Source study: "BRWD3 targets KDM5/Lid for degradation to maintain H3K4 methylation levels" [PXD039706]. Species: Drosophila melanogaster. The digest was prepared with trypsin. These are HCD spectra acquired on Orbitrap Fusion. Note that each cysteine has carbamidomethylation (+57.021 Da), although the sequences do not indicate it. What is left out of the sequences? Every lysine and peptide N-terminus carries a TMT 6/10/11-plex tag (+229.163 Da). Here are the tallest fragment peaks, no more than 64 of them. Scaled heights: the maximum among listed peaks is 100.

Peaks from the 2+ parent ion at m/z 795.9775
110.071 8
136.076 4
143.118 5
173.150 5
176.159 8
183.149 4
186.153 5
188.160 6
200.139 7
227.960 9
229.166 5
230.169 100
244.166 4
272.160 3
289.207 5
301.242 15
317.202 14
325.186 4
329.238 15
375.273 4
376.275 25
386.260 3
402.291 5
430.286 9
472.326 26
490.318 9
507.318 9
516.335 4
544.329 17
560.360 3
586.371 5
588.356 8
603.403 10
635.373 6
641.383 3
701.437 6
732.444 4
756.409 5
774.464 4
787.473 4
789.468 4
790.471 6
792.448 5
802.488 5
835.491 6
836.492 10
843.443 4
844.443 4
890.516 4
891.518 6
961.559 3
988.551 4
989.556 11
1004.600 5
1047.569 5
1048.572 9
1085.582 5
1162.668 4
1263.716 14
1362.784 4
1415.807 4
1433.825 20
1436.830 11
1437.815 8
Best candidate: VTGTLTGELNK
Probability correct: 99%
Modifications: only the fixed ones | Formula: C64[13C]8H125N15[15N]2O22 | Theoretical neutral mass: 1589.9394 Da | Precursor mass error: +0.6 ppm
Fragment assignments: 230.169: tag ion; 272.160: int. GTL; 301.242: a1+; 329.238: b1+; 376.275: y1+; 402.291: a2+; 430.286: b2+; 490.318: y2+; 560.360: a4+; 586.371: y3-NH3+; 588.356: b4+; 603.403: y3+; 701.437: b5+; 732.444: y4+; 789.468: y5+; 802.488: b6+; 890.516: y6+; 988.551: b8+